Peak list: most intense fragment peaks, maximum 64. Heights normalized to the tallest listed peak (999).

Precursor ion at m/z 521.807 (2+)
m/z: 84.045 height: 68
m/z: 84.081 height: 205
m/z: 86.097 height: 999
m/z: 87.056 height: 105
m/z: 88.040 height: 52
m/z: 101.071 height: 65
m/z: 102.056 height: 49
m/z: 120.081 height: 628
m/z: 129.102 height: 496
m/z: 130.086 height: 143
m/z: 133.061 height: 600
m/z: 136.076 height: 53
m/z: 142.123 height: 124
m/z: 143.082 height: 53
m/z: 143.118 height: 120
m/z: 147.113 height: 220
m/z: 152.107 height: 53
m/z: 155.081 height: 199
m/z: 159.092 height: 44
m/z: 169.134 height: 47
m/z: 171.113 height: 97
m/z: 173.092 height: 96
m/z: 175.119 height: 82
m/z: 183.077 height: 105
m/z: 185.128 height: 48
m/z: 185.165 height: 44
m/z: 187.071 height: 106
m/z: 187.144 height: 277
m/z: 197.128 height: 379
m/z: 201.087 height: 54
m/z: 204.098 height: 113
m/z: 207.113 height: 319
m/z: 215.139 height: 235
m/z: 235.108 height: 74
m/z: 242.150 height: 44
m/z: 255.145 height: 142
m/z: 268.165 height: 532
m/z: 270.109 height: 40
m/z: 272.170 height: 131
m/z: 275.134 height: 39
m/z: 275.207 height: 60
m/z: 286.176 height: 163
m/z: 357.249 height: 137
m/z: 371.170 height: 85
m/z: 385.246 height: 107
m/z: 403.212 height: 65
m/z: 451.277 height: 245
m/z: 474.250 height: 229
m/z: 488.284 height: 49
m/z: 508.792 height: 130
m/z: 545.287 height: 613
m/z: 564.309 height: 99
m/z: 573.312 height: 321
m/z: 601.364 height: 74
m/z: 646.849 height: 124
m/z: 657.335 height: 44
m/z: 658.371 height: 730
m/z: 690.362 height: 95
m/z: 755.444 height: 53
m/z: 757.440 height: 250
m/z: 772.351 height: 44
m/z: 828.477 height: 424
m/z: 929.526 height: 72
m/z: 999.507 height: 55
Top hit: LTAVIAAMPR [99%]
Modifications: none; Formula: C46H83N13O12S; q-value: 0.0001; Source protein: Coiled-coil protein (GL50803_00113677, A0A644F1V6); Residues the ladder does not order: none
Peak labels: 86.10: immonium L/I, 143.08: int AA, 143.12: int AV-CO, 155.08: int TA-H2O, 171.11: int AV, 173.09: int TA, 175.12: y1, 185.13: int IA, 187.14: a2, 197.13: b2-H2O, 215.14: b2, 255.15: y2-NH3, 268.17: b3-H2O, 272.17: y2, 286.18: b3, 357.25: a4, 385.25: b4, 403.21: y3, 474.25: y4, 545.29: y5, 658.37: y6, 757.44: y7, 828.48: y8, 929.53: y9

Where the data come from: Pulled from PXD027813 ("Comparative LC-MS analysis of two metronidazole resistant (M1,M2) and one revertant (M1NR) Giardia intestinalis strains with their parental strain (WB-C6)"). Species sampled: Giardia lamblia ATCC 50803. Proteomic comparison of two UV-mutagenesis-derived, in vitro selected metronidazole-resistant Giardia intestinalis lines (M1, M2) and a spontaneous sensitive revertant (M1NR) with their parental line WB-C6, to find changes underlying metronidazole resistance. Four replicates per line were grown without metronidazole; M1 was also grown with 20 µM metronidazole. Sample details: material: trophozoite cells; medium: TYI-S-33; strain: WB-C6; genotype: parental, metronidazole sensitive. Proteins were proteolysed with trypsin. Instrument: Q Exactive Plus, HCD.